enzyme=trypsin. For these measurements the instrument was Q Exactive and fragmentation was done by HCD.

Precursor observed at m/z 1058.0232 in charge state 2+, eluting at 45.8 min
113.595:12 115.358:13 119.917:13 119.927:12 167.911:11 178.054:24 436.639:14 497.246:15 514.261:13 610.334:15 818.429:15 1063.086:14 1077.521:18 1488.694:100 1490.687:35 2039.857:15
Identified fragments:
818.429  y7
1077.521  y9
1488.694  y14
514.261  b6
Interpretation: VNTGAALPAGADC(+57.02)VVQVEDTK
Confidence in the match: tentative, 60%